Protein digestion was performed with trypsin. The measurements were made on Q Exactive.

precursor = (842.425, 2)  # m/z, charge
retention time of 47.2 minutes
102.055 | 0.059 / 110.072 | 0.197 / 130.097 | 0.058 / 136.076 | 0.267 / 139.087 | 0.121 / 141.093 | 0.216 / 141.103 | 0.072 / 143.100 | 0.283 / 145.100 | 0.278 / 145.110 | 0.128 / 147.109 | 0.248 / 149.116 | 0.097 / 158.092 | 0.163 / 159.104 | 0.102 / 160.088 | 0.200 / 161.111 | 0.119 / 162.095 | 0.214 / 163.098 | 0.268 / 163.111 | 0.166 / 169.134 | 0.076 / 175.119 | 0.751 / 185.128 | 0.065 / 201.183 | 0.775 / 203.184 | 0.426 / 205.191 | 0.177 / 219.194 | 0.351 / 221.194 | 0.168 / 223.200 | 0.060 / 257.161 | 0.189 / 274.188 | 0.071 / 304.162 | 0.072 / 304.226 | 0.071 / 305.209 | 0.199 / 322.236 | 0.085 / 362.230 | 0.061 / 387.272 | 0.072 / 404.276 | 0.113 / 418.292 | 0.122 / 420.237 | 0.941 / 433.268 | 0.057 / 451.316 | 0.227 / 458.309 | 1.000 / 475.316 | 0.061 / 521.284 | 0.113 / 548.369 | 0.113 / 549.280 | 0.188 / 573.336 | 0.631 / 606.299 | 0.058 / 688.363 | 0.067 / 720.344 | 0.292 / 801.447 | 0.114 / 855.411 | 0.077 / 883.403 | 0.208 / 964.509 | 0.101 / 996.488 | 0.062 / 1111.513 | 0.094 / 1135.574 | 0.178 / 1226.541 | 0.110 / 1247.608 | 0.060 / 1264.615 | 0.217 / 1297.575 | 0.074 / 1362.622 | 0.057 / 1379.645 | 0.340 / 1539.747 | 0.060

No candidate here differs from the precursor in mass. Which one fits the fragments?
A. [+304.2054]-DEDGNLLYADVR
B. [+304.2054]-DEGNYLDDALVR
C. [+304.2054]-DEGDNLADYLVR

[+304.2054]-DEGNYLDDALVR, option B.

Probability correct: 99%
Fragment annotation: 458.31 y4, 420.24 b1, 175.12 y1, 573.34 y5, 720.34 b4, 136.08 imm Y, 1264.62 y11, 883.40 b5, 257.16 y2-NH3, 549.28 b2, 1135.57 y10, 158.09 y1-NH3, 801.45 y7, 521.28 a2, 1226.54 b8, 964.51 y8, 1111.51 b7, 855.41 a5, 1297.58 b9, 387.27 y3, 274.19 y2, 688.36 y6, 185.13 AL internal, 996.49 b6, 1247.61 y11-NH3, 102.06 imm E, 606.30 b3